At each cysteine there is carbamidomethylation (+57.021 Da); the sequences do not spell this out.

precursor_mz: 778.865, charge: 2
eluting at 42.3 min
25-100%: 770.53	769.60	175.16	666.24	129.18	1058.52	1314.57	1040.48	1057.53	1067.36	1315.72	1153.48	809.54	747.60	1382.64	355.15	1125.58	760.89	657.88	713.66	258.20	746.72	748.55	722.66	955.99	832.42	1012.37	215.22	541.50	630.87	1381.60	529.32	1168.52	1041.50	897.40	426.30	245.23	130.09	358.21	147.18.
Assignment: IEDGNDFGVAIQEK with a sodium ion in place of a proton (+21.982 Da); the site is not settled
Match confidence: fairly confident, 90%
Source protein: Proteasome activator complex subunit 2 (PSME2, Q9UL46) | Protein's organism: Homo sapiens
Peaks accounted for: 147.18: y1 +K, 1314.57: y12, 657.88: y12^2+, 722.66: y13^2+ +E, 358.21: b3 +IED, 529.32: b5 +GN, 666.24: b6 +D(na), 1040.48: b10, 1153.48: b11 +I, 129.18: y1-18, 215.22: a2, 769.60: parent-18^2+, 1041.50: b10 isotope, 1315.72: y12 isotope

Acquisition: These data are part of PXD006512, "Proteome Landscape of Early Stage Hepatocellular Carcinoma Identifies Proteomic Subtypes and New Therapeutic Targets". Organism: Homo sapiens. The protein sample was treated with trypsin for digestion. Mass spectrometer: Orbitrap Fusion. Fragmentation method: HCD. Expect fragment mass errors of up to 0.5 m/z.